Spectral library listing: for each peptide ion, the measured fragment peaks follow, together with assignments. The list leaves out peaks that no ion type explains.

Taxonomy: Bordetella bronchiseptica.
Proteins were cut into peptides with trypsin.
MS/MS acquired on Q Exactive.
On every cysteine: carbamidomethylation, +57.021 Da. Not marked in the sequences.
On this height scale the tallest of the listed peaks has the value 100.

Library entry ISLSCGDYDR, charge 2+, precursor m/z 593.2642
112.087	19 = immonium R-NH3
136.076	69 = immonium Y
158.093	20 = y1-NH3
173.129	49 = a2
175.119	100 = y1
183.113	15 = b2-H2O
201.123	36 = b2
453.210	23 = y3
625.253	18 = y5
785.283	16 = y6
872.322	44 = y7
1072.438	20 = y9
Probability correct: 99%

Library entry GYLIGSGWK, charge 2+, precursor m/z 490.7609
129.102	21 = y1-H2O
130.086	18 = y1-NH3
136.076	82 = immonium Y
147.113	33 = y1
159.092	31 = immonium W
193.097	100 = a2
221.092	44 = b2
334.177	8 = b3
390.212	10 = y3
477.242	7 = y4
534.266	42 = y5
647.347	27 = y6
760.431	15 = y7
Probability correct: 90%

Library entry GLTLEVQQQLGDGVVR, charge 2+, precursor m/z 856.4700
101.071	23 = immonium Q
102.055	11 = immonium E
143.118	50 = a2
171.112	54 = b2
175.119	70 = y1
187.144	40 = internal LT-CO
197.128	23 = internal LT-H2O
215.138	59 = internal LT
228.134	25 = internal VQ
243.134	26 = internal LE
244.166	11 = a3
254.150	73 = b3-H2O
272.160	84 = b3
274.188	23 = y2
326.170	10 = internal TLE-H2O
329.147	10 = internal GDGV
344.181	18 = internal TLE
367.233	29 = b4-H2O
385.245	18 = b4
430.277	100 = y4
486.289	16 = a5
496.276	26 = b5-H2O
514.284	18 = b5
595.337	11 = b6-H2O
602.327	76 = y6
613.356	12 = b6
715.413	38 = y7
826.453	13 = y8-NH3
843.463	45 = y8
954.497	22 = y9-NH3
971.523	57 = y9
1082.559	28 = y10-NH3
1099.586	98 = y10
1198.653	87 = y11
1309.673	11 = y12-H2O
1327.704	44 = y12
1440.804	11 = y13
Probability correct: 99%